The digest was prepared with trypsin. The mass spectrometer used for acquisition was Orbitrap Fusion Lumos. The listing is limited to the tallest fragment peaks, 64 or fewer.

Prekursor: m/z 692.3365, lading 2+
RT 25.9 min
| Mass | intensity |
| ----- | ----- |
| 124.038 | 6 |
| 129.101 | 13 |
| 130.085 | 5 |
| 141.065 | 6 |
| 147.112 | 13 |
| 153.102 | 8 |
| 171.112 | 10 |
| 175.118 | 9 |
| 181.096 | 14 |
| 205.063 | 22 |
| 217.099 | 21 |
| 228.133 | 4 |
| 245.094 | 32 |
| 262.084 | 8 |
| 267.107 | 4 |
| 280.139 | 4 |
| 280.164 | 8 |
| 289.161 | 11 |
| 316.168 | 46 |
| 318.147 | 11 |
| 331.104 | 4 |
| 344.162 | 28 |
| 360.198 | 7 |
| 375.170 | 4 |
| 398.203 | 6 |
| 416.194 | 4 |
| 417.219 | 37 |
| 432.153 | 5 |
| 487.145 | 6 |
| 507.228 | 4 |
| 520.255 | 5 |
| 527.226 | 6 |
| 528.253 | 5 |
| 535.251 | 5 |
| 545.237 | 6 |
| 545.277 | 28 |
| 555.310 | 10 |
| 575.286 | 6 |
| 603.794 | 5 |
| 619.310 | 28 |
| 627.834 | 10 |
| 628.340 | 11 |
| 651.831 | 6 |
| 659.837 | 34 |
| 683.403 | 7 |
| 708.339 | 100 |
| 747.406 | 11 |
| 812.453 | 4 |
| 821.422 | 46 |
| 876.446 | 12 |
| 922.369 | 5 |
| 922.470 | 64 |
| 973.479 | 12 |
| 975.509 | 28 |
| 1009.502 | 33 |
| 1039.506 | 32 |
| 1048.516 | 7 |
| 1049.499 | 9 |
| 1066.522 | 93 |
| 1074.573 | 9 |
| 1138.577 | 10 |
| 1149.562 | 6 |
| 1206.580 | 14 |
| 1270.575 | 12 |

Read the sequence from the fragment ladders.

Precursor (2+) at m/z 692.3365: neutral mass 1382.658 Da.

y ladder, starting at 19.018 for water plus a proton, read from the C-terminus:
y1 175.118: +156.100 = R
y2 289.161: +114.043 = N
y3 360.198: +71.037 = A
y4 417.219: +57.021 = G
y5 545.277: +128.058 = Q
y6 708.339: +163.062 = Y
y7 821.422: +113.083 = L/I
y8 922.470: +101.048 = T
y9 1009.502: +87.032 = S
y10 1066.522: +57.020 = G
y12 1270.575: +204.053 = a gap that fits G + M(+15.99) (order open)
Taking the last y ion from MH+ leaves 113.09 = L/I

Reading from the N-terminal end, the b series starts at a proton (1.007):
b2 171.112: +170.105 = a gap that fits A + V, or G + L/I (order open)
b3 318.147: +147.035 = M(+15.99)
b4 375.170: +57.023 = G

Across the two ladders, b 171.112 to the complement of y 1270.575: 57.01 = G

It matches IGM(+15.99)GSTIYQGANR, which is 1382.661 Da by calculation. The masses do not tell L from I, so that choice is not read from the ladders.

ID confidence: near certain, 99%
Labelled peaks: 153.102 b2-H2O | 171.112 b2 | 175.118 y1 | 205.063 internal-GM(+15.99) | 262.084 internal-GM(+15.99)G | 289.161 y2 | 318.147 b3 | 360.198 y3 | 375.170 b4 | 398.203 b5-CH4SO | 417.219 y4 | 528.253 y5-NH3 | 545.237 b6-H2O | 545.277 y5 | 708.339 y6 | 821.422 y7 | 922.470 y8 | 1009.502 y9 | 1048.516 y10-H2O | 1049.499 y10-NH3 | 1066.522 y10 | 1149.562 y11-CH4SO | 1206.580 y12-CH4SO | 1270.575 y12